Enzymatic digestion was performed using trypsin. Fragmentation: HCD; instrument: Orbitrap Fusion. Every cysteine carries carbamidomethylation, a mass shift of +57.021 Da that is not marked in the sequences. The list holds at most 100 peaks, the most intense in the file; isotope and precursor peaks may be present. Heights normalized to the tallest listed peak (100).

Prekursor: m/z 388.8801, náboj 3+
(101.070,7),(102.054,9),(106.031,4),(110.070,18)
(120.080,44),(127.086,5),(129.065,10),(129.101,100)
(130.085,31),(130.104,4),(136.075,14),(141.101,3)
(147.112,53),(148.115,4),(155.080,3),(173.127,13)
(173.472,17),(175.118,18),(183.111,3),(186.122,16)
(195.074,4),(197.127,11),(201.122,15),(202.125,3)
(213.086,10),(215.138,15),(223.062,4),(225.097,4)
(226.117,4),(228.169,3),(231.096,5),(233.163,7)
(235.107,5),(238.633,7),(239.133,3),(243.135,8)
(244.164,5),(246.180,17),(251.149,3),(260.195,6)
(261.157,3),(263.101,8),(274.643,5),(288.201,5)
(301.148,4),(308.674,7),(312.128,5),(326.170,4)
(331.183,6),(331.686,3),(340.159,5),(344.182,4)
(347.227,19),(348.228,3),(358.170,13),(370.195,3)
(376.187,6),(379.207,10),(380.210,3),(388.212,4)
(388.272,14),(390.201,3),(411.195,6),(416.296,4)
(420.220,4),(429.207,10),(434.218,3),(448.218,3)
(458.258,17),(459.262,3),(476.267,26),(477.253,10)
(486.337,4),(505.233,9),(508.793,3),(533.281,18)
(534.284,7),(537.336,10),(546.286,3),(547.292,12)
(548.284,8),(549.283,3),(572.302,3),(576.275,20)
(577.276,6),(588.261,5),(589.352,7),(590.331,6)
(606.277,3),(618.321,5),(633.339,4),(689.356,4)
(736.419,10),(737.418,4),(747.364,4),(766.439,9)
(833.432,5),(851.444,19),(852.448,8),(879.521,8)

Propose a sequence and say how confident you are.
AGGKDFLETVK
How sure: 0.99
Other possibilities: none

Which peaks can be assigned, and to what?
a2 (101.070); E immonium (102.054); F immonium (120.080); b2 (129.065); y1-H2O (129.101); y1-NH3 (130.085); y1-H2O 13C (130.104); y1 (147.112); y1 13C (148.115); y2-H2O (228.169); y2 (246.180); int. GKD (301.148); int. LET-H2O (326.170); int. LET (344.182); y3 (347.227); y3 13C (348.228); int. GGKD (358.170); int. DFL (376.187); int. FLE (390.201); b5-H2O (411.195); b5 (429.207); int. GKDF (448.218); y4-H2O (458.258); y4-H2O 13C (459.262); y4 (476.267); y10++ (547.292); b6 (576.275); b6 13C (577.276); y5 (589.352); b7 (689.356); y6 (736.419); y6 13C (737.418); y7-H2O (833.432); y7 (851.444); y7 13C (852.448)

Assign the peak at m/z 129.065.
At m/z 129.065: b2, corresponding to the first 2 residues (AG), charge 1+.